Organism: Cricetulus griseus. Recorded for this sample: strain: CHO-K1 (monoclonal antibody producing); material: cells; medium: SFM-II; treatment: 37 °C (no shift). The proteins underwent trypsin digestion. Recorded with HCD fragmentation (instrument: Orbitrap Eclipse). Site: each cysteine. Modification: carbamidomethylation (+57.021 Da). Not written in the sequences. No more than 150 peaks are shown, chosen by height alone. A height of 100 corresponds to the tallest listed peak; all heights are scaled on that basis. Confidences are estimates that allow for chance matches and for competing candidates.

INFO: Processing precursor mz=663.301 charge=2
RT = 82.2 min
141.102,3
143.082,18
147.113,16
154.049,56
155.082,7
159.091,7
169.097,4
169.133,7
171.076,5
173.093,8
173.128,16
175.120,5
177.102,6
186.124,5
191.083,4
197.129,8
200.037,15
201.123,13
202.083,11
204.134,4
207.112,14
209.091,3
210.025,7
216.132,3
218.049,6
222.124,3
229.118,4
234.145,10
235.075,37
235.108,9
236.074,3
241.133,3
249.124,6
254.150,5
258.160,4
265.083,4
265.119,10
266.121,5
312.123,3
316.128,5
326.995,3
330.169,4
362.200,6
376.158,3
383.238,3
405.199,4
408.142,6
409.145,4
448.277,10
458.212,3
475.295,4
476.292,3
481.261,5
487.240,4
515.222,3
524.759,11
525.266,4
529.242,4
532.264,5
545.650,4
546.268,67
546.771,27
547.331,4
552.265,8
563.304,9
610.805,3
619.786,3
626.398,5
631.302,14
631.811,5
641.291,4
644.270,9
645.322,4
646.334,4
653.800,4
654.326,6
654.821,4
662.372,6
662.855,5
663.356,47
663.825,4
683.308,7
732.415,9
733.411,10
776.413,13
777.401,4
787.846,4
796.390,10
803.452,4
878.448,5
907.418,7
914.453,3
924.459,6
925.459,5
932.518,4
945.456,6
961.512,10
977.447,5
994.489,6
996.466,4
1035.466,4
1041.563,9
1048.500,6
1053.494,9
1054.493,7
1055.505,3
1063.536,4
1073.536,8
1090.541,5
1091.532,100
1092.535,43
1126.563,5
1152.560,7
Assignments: y(1) at 147.113, imm(W) at 159.091, b(2)-64 at 171.076, y(2)-18 at 216.132, y(2) at 234.145, b(2) at 235.075, y(4) at 448.277, int. PW(diox)NV at 529.242, y(9)^2+ at 546.268, y(9)^2+ isotope at 546.771, y(5) at 563.304, y(10)^2+ at 619.786, parent-64^2+ at 631.302, int. PW(diox)NVD at 644.270, y(7) at 776.413, y(8)-17 at 977.447, y(8) at 994.489, y(9)-18 at 1073.536, y(9) at 1091.532, y(9) isotope at 1092.535
Putative IDs:
- SM(ox)PW(diox)NVDTLSK (0.90)
Modifications: oxidation on M2 and dioxidation on W4; Elemental formula: C56H88N14O21S; Explained intensity: 39%; Cleavages seen: 8 of 10; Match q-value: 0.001; Neutral mass: 1324.587 Da; Order not shown by the fragments: N5-V6, T8-L9